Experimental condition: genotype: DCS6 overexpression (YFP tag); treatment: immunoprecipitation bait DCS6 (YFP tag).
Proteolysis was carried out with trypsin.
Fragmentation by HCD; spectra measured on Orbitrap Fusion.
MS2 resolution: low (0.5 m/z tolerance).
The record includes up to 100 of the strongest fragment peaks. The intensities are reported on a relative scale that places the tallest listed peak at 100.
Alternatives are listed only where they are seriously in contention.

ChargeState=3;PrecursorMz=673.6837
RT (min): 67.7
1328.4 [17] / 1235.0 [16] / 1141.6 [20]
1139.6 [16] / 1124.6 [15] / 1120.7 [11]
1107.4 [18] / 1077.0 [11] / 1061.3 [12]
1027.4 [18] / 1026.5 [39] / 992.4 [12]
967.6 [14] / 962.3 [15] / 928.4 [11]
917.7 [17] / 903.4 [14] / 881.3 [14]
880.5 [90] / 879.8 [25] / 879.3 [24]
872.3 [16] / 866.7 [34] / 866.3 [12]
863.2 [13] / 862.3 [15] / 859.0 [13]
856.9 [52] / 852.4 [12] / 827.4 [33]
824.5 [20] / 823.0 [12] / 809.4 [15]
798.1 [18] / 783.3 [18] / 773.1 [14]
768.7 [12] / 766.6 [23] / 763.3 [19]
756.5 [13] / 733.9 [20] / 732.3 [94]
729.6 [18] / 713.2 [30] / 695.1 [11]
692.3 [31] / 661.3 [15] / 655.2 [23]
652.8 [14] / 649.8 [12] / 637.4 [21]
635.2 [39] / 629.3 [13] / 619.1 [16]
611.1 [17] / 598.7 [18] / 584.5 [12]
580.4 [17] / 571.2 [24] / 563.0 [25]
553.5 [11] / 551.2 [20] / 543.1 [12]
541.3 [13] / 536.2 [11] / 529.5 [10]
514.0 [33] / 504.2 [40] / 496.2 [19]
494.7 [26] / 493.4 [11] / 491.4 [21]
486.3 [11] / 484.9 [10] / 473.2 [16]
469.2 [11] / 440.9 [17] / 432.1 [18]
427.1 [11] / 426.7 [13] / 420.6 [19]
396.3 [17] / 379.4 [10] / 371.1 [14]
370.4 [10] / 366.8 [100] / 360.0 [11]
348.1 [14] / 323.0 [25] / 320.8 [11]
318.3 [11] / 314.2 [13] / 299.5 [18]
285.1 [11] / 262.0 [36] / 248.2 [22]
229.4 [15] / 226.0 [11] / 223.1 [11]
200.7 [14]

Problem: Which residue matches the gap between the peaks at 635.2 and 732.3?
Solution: Difference 97.1, in line with proline (P) (residue mass 97.1).

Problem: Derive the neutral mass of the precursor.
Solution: 2018.029 Da, calculated as (m/z − 1.00728) × 3.

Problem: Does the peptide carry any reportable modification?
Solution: Yes. To report: oxidation on M11.

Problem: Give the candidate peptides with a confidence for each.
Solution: KALDLGPQGIM(+15.99)FPMIESR
Match confidence: high, 99%

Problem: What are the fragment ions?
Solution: 262.0 -> y2, 285.1 -> a3, 348.1 -> b7^2+, 366.8 -> y6^2+, 440.9 -> b9^2+, 504.2 -> y4, 514.0 -> y8^2+, 541.3 -> b5, 598.7 -> y10^2+, 635.2 -> y5, 732.3 -> y6, 879.3 -> y7, 880.5 -> b9, 1026.5 -> y8, 1027.4 -> y8 13C, 1139.6 -> y9